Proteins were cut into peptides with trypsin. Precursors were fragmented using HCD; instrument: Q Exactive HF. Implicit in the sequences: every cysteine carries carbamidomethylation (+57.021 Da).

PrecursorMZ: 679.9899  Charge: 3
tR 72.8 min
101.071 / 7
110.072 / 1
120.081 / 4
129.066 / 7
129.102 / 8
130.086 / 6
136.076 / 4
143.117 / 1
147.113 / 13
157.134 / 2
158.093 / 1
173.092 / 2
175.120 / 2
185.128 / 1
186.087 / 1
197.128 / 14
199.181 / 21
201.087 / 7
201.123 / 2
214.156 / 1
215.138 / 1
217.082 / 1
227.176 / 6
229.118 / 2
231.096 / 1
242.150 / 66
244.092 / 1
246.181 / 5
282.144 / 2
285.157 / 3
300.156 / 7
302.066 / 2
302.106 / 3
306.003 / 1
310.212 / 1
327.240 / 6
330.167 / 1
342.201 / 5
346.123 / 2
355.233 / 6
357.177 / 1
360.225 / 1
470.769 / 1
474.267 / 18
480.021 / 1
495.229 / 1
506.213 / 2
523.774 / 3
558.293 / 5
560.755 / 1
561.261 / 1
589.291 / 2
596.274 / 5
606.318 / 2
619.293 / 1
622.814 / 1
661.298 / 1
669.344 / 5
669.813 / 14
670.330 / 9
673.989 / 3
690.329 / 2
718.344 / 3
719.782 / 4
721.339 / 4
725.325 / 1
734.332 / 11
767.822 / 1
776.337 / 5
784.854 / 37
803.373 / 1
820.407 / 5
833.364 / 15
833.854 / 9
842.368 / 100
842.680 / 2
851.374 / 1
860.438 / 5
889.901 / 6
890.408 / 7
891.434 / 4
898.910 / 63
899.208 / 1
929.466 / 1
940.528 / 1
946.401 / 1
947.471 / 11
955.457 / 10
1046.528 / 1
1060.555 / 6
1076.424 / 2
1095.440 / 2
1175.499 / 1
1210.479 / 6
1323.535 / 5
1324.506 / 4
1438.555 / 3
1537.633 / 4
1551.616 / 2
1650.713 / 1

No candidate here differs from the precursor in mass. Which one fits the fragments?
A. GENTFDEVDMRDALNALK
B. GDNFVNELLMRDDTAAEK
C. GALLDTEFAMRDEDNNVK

Option C: GALLDTEFAMRDEDNNVK. Ion matches (b and y): 2 for A, 1 for B and 18 for C.

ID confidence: very high, 99%
Fragment annotation:
  842.368 y(14)++
  242.150 b(3)
  898.910 y(15)++
  784.854 y(13)++
  199.181 int. LL-CO
  474.267 y(4)
  833.364 y(7)
  669.813 y(11)++
  147.113 y(1)
  734.332 y(12)++
  955.457 y(16)++
  833.854 y(14)-NH3++
  129.102 y(1)-H2O
  129.066 b(2)
  101.071 a(2)
  890.408 y(15)-H2O++ isotope
  355.233 b(4)
  130.086 y(1)-NH3
  227.176 int. LL
  327.240 a(4)
  889.901 y(15)-H2O++
  246.181 y(2)
  776.337 y(13)-NH3++
  596.274 y(10)++
  342.201 int. LLD
  120.081 imm(F)
  673.989 prec-H2O+++
  718.344 y(6)
  346.123 int. DTE
  229.118 int. LD
  201.123 int. LD-CO
  589.291 y(5)
  157.134 int. AL-CO
  217.082 int. DT
  661.298 y(11)-NH3++
  214.156 a(3)
  561.261 y(9)++ isotope
  330.167 int. LDT
  360.225 y(3)
  560.755 y(9)++
  185.128 int. AL
  231.096 int. TE